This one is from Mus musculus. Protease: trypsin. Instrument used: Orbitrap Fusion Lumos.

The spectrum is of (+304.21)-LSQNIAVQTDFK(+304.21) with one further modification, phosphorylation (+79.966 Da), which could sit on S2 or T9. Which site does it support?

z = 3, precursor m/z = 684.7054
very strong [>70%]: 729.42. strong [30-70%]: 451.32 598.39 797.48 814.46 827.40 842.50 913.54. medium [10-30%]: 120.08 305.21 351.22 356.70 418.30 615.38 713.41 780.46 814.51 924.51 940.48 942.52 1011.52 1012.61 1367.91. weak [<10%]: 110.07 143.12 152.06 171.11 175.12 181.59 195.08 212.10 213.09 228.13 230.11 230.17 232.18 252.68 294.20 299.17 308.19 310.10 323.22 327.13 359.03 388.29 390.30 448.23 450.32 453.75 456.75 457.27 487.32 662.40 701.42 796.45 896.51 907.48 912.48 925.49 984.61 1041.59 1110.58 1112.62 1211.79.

The site of modification is S2; the peptide is (+304.21)-LS(+79.97)QNIAVQTDFK(+304.21). It is S2, and not T9, that fits y4 at 814.46, b4 at 827.40 and b5 at 940.48.

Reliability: very strong
Ion assignments: y1 451.32 | y2 598.39 | y3 713.41 | y4 814.46 | y5 942.52 | y6 1041.59 | y7 1112.62 | b1 418.30 | b4 827.40 | b5 940.48 | b6 1011.52 | b7 1110.58 | y4-H2O 796.45 | y5-H2O 924.51 | y5-NH3 925.49 | b2-H3PO4 487.32 | b3-H3PO4 615.38 | b4-H3PO4 729.42 | b5-H3PO4 842.50 | b6-H3PO4 913.54 | b7-H3PO4 1012.61 | a1 390.30 | a5 912.48 | internal AV-CO 143.12 | internal AV 171.11 | internal QT-H2O 212.10 | internal NI 228.13 | internal QT 230.11 | internal NIA 299.17 | immonium F 120.08 | intact tag 305.21